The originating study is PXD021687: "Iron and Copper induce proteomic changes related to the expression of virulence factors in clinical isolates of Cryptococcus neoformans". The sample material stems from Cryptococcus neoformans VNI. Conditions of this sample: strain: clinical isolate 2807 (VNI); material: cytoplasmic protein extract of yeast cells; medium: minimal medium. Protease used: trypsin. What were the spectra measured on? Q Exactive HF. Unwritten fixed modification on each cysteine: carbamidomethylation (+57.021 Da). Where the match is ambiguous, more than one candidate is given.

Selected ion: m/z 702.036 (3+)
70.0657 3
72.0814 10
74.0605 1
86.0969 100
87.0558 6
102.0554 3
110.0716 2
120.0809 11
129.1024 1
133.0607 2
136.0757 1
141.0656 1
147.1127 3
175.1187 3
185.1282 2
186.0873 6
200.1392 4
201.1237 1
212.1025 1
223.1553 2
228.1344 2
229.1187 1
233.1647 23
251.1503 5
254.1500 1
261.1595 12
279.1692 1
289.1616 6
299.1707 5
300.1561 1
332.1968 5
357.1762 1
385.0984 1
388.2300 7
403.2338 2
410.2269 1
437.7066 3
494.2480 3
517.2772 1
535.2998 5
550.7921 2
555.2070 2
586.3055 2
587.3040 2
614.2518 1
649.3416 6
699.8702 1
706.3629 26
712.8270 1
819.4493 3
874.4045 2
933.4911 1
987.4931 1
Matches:
  FIAANNNELLANLGNFVNR (99%)
Formula: C93H146N28O28 | Backbone bonds with an ion: 14 of 18 | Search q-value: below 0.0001 | Organism: Cryptococcus neoformans | Neutral mass: 2103.086 Da | Residues whose order the peaks leave open: F1-I2, N6-E8, L10-A11
Assigned peaks:
| m/z | ion |
|---|---|
| 86.0969 | imm L/I |
| 706.3629 | y6 |
| 233.1647 | a2 |
| 261.1595 | b2 |
| 120.0809 | imm F |
| 72.0814 | imm V |
| 388.2300 | y3 |
| 87.0558 | imm N |
| 649.3416 | y5 |
| 186.0873 | internal AN |
| 289.1616 | y2 |
| 332.1968 | b3 |
| 535.2998 | y4 |
| 299.1707 | internal LAN |
| 200.1392 | internal NL-CO |
| 175.1187 | y1 |
| 102.0554 | imm E |
| 819.4493 | y7 |
| 185.1282 | internal IA |
| 228.1344 | internal NL |
| 550.7921 | y10-NH3(2+) |
| 403.2338 | b4 |
| 874.4045 | b8 |
| 517.2772 | b5 |
| 987.4931 | b9 |
| 933.4911 | y8 |
| 410.2269 | y7(2+) |
| 357.1762 | internal NEL |